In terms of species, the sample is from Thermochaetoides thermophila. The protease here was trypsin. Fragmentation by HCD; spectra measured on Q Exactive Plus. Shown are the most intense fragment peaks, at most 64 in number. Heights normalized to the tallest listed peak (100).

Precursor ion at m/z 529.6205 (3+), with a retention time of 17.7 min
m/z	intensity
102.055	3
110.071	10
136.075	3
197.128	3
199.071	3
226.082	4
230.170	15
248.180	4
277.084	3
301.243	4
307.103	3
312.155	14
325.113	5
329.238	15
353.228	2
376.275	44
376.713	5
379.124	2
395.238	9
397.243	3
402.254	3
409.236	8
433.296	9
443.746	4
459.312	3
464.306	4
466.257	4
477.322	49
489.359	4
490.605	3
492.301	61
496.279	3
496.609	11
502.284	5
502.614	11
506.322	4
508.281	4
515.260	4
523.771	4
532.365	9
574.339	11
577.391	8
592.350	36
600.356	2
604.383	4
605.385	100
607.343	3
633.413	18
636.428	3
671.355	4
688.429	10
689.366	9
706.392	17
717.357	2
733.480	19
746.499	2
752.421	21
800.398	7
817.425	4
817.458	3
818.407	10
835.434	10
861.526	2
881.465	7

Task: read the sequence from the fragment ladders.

The precursor ion (m/z 529.6205, charge 3+) has a neutral mass of 1585.840 Da.

y series read C-terminus first; origin at water plus a proton (19.018):
y1 376.275: +357.257 = K(+229.16)
y2 477.322: +101.047 = T
y3 592.350: +115.028 = D
y4 706.392: +114.042 = N
y5 835.434: +129.042 = E
Last y ion to whole peptide (MH+): 751.41 = a stretch of undetermined residues

b ions in order from the N-terminus, measured from a proton (1.007):
b1 329.238: +328.231 = V with the terminal +229.16
b2 492.301: +163.063 = Y
b3 605.385: +113.084 = L/I
b4 752.421: +147.036 = M(+15.99)
b5 881.465: +129.044 = E

Result: [TMT6plex]-VYLM[Oxidation]ENDTK[TMT6plex], 1585.843 Da (calculated). The mass differences alone cannot distinguish L from I.

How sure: firm
Annotated peaks:
immonium E 102.055
immonium Y 136.075
whole tag 230.170
int M[Oxidation]E 277.084
a1 301.243
b1 329.238
y1 376.275
y2-H2O 459.312
a2 464.306
y2 477.322
b2 492.301
y3-H2O 574.339
a3 577.391
y3 592.350
b3 605.385
y4-NH3 689.366
y4 706.392
b4 752.421
y5-H2O 817.425
y5-NH3 818.407
y5 835.434
b5 881.465